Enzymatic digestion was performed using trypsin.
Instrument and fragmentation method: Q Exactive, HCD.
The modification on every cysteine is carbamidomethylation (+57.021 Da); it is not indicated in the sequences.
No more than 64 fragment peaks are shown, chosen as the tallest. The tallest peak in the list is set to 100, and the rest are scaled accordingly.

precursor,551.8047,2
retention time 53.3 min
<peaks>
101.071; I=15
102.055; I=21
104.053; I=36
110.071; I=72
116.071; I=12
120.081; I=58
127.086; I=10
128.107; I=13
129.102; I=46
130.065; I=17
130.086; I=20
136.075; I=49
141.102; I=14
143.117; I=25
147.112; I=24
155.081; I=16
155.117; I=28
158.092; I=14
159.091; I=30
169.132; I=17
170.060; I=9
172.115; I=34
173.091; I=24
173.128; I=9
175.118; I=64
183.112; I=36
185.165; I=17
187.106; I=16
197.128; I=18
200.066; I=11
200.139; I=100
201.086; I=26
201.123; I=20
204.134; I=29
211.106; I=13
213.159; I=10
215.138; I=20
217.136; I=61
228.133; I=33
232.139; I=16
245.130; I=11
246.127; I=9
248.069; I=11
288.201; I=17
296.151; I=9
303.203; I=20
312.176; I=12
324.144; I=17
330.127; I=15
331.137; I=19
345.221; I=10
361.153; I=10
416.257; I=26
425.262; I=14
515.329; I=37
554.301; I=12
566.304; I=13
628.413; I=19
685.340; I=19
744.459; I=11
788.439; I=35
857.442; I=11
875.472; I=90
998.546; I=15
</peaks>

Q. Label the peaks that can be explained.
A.
175.118: y1
232.139: y2
345.221: y3
416.257: y4
515.329: y5
628.413: y6
788.439: y7
875.472: y8
228.133: b2
158.092: y1-NH3
211.106: b2-NH3
200.139: a2
361.153: int. LSC

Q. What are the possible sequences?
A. NLSCLVAIGR - 0.99

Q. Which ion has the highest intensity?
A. m/z 200.139 is a2: the first 2 residues (NL), charge 1+, minus CO.

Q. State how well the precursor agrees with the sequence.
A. The calculated m/z is 551.8055, so the error is -1.5 ppm.

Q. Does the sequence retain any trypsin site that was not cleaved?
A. No site was missed.

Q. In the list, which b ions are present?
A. b2.